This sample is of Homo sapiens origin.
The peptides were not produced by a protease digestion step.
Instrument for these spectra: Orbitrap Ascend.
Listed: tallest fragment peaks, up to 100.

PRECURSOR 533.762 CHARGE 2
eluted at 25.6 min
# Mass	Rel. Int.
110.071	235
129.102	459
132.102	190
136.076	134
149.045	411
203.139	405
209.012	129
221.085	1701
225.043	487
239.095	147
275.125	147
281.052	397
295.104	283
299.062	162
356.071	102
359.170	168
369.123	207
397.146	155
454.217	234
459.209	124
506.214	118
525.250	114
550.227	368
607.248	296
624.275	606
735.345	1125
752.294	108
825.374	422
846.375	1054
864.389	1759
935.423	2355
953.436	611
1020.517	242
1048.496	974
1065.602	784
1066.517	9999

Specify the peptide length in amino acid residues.
9 residues.

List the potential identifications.
1. YRDDGKEAL (99%)

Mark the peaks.
y1 (132.102), imm. Y (136.076), y2 (203.139), b6-H2O++ (359.170), b8-H2O++ (459.209), precursor-NH3++ (525.250), b4 (550.227), b5 (607.248), b6 (735.345), b7-H2O (846.375), b7 (864.389), b8 (935.423), precursor (1066.517)

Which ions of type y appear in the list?
y1 and y2.